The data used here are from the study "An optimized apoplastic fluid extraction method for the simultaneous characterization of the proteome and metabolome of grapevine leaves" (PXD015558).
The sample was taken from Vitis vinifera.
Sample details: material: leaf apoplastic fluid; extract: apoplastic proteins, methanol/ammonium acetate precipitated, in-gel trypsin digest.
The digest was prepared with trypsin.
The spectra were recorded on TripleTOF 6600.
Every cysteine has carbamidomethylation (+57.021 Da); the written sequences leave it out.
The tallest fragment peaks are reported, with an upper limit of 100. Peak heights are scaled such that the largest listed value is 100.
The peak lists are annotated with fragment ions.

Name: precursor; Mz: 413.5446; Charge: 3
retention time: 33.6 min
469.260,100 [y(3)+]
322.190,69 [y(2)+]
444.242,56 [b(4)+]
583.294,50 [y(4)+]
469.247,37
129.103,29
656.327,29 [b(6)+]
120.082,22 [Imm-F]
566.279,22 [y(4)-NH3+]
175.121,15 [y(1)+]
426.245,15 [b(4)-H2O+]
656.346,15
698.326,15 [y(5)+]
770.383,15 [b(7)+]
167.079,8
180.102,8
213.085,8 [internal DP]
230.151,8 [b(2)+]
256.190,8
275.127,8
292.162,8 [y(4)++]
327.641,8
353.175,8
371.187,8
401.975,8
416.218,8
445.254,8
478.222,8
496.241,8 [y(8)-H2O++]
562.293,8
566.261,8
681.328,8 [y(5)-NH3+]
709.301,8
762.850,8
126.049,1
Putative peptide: TKVDPDNFFR, 0.99
Monoisotopic mass: 1237.6091 Da | Intensity explained: 69% | Bond coverage: 7 of 9 | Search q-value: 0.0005